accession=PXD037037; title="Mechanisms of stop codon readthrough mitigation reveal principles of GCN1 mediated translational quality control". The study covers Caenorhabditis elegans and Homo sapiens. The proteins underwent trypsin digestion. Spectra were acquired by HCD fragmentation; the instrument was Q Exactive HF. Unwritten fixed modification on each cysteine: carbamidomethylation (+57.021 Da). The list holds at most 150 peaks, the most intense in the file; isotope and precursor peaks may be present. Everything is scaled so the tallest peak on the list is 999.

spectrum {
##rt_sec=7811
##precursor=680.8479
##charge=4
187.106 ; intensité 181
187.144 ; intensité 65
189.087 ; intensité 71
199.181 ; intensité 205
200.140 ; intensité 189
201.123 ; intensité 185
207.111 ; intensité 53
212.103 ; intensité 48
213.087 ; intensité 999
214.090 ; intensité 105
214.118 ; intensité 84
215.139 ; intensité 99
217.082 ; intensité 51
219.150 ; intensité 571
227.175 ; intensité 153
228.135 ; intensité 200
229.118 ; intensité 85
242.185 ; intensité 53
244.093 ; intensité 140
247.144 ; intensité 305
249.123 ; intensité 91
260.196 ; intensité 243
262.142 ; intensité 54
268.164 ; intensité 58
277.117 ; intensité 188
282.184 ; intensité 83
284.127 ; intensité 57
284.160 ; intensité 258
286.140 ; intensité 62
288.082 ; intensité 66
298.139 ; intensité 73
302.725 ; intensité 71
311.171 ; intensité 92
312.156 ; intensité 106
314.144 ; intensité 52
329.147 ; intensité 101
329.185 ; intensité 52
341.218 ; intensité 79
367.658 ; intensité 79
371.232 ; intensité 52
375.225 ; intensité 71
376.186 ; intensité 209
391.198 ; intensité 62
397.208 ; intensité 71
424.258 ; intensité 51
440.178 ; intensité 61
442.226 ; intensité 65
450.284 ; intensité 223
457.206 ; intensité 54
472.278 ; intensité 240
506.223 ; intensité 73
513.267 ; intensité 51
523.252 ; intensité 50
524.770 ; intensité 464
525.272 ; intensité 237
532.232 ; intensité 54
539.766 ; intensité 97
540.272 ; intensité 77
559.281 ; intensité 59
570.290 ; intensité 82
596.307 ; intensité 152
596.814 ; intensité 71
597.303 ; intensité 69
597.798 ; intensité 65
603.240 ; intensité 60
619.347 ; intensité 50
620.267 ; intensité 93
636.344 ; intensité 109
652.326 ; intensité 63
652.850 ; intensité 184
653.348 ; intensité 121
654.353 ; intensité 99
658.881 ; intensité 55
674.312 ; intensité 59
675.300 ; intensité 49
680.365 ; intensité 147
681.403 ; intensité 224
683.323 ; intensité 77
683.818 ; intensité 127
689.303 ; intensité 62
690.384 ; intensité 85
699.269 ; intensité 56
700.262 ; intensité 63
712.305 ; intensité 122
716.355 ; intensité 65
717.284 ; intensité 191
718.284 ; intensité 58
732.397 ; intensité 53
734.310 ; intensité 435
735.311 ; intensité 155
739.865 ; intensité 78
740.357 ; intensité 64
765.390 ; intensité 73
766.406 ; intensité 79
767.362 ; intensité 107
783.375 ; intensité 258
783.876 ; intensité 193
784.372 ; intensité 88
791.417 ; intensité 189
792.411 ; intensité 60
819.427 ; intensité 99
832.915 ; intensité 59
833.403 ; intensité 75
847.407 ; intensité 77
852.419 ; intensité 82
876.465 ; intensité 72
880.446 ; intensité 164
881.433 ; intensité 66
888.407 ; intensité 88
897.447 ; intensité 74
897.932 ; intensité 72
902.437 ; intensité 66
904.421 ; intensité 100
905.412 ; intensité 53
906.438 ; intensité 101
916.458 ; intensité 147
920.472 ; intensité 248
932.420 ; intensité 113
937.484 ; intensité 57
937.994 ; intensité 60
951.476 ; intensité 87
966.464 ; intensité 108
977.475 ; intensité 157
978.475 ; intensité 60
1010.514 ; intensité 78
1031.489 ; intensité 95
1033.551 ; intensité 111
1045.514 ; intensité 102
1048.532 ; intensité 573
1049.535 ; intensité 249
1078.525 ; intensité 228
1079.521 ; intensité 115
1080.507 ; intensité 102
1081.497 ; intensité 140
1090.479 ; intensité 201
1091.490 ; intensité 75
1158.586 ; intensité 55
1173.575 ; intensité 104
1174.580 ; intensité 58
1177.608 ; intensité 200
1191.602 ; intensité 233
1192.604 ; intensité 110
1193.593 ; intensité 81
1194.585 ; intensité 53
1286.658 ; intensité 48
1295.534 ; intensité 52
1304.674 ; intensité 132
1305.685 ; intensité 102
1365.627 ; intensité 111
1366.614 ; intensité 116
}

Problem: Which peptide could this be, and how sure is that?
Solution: KFDDNNLGADVNIILTADHGHAEIK
Reliability: confident

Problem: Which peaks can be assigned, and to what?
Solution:
- y2-H2O, 242.185
- internal GAD, 244.093
- y2, 260.196
- internal ADV, 286.140
- internal DVN, 329.147
- internal NII, 341.218
- b6++, 367.658
- y3-H2O, 371.232
- b3, 391.198
- internal DVNI, 442.226
- internal DNNL, 457.206
- b4, 506.223
- y10++, 539.766
- y10++ 13C, 540.272
- y11++, 596.307
- y11++ 13C, 596.814
- b5-NH3, 603.240
- b5, 620.267
- y6-H2O, 636.344
- y12++, 652.850
- y12++ 13C, 653.348
- b6-NH3, 717.284
- b6-NH3 13C, 718.284
- b6, 734.310
- b6 13C, 735.311
- b14++, 765.390
- y14++, 766.406
- y7, 791.417
- b8, 904.421
- y8, 906.438
- y18++, 937.484
- y18++ 13C, 937.994
- y9, 977.475
- y9 13C, 978.475
- y10, 1078.525
- y10 13C, 1079.521
- b10, 1090.479
- b10 13C, 1091.490
- y11, 1191.602
- y11 13C, 1192.604
- y12, 1304.674
- y12 13C, 1305.685
Apparently also in the isolation window: LAGSLTEAFPDLK, charge 2, m/z 681.37; its peaks: y3 375.225, y4 472.278, y5 619.347, y6 690.384, y7 819.427, y8 920.472, y9 1033.551, y11 1177.608